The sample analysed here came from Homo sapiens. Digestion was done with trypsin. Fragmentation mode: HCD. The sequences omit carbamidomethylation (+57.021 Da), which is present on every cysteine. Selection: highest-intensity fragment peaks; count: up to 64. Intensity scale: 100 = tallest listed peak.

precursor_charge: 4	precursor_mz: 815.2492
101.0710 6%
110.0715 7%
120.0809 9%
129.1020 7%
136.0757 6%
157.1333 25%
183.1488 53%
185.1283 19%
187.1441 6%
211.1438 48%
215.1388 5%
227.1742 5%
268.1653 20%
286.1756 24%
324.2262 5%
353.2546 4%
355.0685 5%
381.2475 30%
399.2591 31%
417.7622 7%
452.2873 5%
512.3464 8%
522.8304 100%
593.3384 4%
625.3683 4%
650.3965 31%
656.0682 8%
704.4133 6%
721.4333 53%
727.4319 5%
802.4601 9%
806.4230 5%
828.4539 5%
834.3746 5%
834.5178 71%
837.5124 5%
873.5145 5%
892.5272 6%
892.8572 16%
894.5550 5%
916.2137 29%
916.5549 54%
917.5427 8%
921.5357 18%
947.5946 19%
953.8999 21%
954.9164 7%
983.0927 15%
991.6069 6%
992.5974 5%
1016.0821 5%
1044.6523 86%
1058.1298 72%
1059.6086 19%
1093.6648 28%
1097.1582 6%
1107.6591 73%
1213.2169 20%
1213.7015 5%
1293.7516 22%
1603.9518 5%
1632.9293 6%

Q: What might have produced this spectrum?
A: ALTLIAGSPLKIDLRPVLGEGVPILASFLRK (confident, 99%)

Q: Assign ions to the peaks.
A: 120.0809 [F immonium] | 129.1020 [y1-H2O] | 157.1333 [a2] | 183.1488 [PL-CO internal] | 185.1283 [b2] | 187.1441 [LT-CO internal] | 211.1438 [PL internal] | 215.1388 [LT internal] | 227.1742 [LI internal] | 268.1653 [b3-H2O] | 286.1756 [b3] | 324.2262 [PIL internal] | 381.2475 [b4-H2O] | 399.2591 [b4] | 417.7622 [y7^2] | 512.3464 [b5] | 522.8304 [y9^2] | 650.3965 [y5] | 704.4133 [y6-NH3] | 721.4333 [y6] | 727.4319 [b8] | 834.5178 [y7] | 892.5272 [y25^3] | 892.8572 [y25^3+i] | 916.2137 [y26^3] | 916.5549 [y26^3+i] | 947.5946 [y8] | 953.8999 [y27^3] | 983.0927 [y18^2] | 991.6069 [y28^3] | 1044.6523 [y9] | 1058.1298 [b21^2] | 1097.1582 [y20^2] | 1107.6591 [b22^2]